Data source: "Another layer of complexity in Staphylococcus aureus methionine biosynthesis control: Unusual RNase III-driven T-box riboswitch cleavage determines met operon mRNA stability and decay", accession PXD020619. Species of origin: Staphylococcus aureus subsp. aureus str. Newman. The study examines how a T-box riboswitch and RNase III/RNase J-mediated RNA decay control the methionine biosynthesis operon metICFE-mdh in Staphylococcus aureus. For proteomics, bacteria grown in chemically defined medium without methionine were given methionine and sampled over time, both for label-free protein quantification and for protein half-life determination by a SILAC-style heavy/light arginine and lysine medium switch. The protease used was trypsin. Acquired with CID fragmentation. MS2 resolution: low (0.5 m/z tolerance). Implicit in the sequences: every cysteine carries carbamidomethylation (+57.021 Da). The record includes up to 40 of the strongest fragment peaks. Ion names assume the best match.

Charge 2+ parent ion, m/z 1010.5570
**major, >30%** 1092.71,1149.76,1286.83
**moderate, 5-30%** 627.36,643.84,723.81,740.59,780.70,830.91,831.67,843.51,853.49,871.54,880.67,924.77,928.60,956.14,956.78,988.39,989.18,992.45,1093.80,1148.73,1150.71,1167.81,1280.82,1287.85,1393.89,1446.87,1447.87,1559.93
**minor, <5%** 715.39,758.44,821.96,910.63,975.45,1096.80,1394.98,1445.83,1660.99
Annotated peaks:
| m/z | ion |
|---|---|
| 627.36 | y6+ |
| 643.84 | y13++ |
| 740.59 | y7+ |
| 780.70 | y15++ |
| 821.96 | y16-H2O++ |
| 830.91 | y16++ |
| 843.51 | a7+ |
| 853.49 | b7-H2O+ or y8+ |
| 871.54 | b7+ |
| 880.67 | y17++ |
| 910.63 | b8-H2O+ |
| 924.77 | y9+ |
| 928.60 | b8+ |
| 1092.71 | y11+ |
| 1093.80 | y11+ isotope |
| 1096.80 | b10+ |
| 1149.76 | y12+ |
| 1150.71 | y12+ isotope |
| 1167.81 | b11+ |
| 1280.82 | b12+ |
| 1286.83 | y13+ |
| 1287.85 | y13+ isotope |
| 1393.89 | b13+ |
| 1394.98 | b13+ isotope |
| 1446.87 | y14+ |
| 1447.87 | y14+ isotope |
| 1559.93 | y15+ |
| 1660.99 | y16+ |
Best candidate: FIVTLCHGPAALLSAGINR[+10.0083] [possible]; FIVTLCHGPAALLSAGLNR[+10.0083] [possible]
I/L variants: identical fragment masses.
Precursor neutral mass: 2019.099 Da